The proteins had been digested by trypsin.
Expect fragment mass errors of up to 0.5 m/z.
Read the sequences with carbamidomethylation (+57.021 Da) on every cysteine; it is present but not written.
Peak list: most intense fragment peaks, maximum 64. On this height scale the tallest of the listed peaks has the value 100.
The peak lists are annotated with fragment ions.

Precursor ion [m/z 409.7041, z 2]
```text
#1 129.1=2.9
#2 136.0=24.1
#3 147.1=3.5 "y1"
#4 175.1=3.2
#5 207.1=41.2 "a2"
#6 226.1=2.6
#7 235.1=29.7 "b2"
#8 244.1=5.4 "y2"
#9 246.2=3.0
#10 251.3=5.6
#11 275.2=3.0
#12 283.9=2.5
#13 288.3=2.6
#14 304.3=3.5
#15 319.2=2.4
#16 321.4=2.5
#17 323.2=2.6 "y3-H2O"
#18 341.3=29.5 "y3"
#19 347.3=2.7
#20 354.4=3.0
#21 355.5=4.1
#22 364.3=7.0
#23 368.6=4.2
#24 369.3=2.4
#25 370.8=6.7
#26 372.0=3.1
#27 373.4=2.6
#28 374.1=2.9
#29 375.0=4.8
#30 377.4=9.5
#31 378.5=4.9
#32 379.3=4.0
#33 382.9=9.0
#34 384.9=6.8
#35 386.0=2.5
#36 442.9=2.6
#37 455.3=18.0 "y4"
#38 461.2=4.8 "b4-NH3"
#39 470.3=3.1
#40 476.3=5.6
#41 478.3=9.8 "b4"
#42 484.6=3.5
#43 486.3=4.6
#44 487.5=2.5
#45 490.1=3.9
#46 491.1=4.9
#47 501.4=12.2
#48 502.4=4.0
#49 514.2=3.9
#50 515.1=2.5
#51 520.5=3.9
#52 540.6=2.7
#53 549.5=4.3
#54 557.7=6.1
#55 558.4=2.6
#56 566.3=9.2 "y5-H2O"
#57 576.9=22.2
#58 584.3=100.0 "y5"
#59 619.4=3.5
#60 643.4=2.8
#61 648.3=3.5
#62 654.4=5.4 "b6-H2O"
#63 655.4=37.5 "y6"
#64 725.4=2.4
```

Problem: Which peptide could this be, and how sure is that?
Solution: {"YAENPPK": "high, 99%"}

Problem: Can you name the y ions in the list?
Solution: y1, y2, y3, y4, y5 and y6.

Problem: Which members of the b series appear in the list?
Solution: b2 and b4.

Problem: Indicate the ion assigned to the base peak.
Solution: The ion y5 accounts for m/z 584.3: the last 5 residues (ENPPK), charge 1+.